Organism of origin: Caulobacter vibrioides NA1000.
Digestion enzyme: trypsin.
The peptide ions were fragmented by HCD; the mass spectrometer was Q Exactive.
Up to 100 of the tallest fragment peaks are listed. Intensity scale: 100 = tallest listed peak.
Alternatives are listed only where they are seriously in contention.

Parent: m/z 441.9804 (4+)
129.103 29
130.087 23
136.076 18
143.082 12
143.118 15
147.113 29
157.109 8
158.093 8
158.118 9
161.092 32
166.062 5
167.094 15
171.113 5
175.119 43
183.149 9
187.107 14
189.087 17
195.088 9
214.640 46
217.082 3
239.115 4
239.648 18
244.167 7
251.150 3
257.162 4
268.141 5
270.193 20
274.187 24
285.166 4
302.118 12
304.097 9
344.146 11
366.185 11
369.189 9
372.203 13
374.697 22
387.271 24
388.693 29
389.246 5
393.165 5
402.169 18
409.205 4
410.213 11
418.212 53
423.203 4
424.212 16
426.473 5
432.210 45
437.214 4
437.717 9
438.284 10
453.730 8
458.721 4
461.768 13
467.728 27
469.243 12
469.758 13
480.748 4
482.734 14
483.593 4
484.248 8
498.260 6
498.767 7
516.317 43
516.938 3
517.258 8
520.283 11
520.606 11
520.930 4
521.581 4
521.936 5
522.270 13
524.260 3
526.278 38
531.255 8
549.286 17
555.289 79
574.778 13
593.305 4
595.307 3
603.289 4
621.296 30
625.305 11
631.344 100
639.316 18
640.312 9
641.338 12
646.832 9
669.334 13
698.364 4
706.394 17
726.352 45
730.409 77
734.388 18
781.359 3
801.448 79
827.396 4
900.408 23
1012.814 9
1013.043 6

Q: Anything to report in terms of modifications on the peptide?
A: None to report.

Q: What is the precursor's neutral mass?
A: The value is 1763.892 Da, the product of (m/z − 1.00728) and 4.

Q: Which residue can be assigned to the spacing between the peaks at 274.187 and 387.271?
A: The difference is 113.084, which corresponds to leucine or isoleucine (L/I), residue mass 113.084.

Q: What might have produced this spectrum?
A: TSQRPAEGHAVDELVR
ID confidence: 0.99

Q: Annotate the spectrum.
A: 157.109 y1-H2O, 158.093 y1-NH3, 161.092 a2, 175.119 y1, 189.087 b2, 257.162 y2-NH3, 274.187 y2, 344.146 VDE internal, 387.271 y3, 469.758 y8^2, 482.734 b9^2, 483.593 y13^3, 516.317 y4, 526.278 y14^3, 555.289 y15^3, 625.305 b12^2, 631.344 y5, 641.338 b6, 646.832 y12^2, 730.409 y6, 801.448 y7, 827.396 b8

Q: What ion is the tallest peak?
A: Ion: y5. m/z: 631.344. Corresponds to the last 5 residues (DELVR), charge 1+.